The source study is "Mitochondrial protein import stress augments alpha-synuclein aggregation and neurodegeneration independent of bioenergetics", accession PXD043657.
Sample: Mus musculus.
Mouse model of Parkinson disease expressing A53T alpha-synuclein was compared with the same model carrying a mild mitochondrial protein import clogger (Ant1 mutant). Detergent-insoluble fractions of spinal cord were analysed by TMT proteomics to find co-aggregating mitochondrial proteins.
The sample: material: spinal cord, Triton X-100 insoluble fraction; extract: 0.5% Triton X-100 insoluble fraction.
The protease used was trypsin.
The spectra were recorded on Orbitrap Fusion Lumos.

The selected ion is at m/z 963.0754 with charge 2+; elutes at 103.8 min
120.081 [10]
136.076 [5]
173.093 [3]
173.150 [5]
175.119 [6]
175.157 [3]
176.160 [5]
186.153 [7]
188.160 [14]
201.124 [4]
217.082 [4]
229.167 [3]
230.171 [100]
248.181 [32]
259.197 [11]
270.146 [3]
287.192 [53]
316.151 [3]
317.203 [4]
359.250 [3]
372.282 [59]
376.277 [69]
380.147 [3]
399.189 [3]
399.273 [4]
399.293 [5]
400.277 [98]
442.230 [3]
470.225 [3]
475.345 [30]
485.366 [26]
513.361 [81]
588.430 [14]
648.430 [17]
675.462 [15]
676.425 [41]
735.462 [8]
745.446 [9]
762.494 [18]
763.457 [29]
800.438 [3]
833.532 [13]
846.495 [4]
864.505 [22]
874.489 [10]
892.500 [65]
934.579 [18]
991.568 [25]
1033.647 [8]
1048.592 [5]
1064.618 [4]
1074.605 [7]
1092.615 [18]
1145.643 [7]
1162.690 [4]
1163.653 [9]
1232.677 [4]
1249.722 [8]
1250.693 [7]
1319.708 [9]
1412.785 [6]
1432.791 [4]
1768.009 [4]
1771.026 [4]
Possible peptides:
1) [+229.1629]-GLLYSEVTASSLVK[+229.1629] (0.99)
Theoretical neutral mass: 1924.1287 Da; Intensity explained: 88%; Species: Mus musculus; Observed mass: 1924.136 Da; Specificity: one end was not made by the enzyme; Residues the ladder does not order: none
Marked peaks: 136.076 is imm Y; 173.093 is int. TA; 201.124 is int. VT; 217.082 is int. SE; 230.171 is tag ion; 259.197 is a1+; 287.192 is b1+; 316.151 is int. SEV; 359.250 is y1-NH3+; 372.282 is a2+; 376.277 is y1+; 380.147 is int. YSE; 400.277 is b2+; 475.345 is y2+; 485.366 is a3+; 513.361 is b3+; 588.430 is y3+; 648.430 is a4+; 675.462 is y4+; 676.425 is b4+; 735.462 is a5+; 745.446 is b5-H2O+; 762.494 is y5+; 763.457 is b5+; 833.532 is y6+; 864.505 is a6+; 874.489 is b6-H2O+; 892.500 is b6+; 934.579 is y7+; 991.568 is b7+; 1033.647 is y8+; 1064.618 is a8+; 1074.605 is b8-H2O+; 1092.615 is b8+; 1145.643 is b9-H2O+; 1162.690 is y9+; 1163.653 is b9+; 1232.677 is b10-H2O+; 1249.722 is y10+; 1250.693 is b10+; 1319.708 is b11-H2O+; 1412.785 is y11+; 1432.791 is b12-H2O+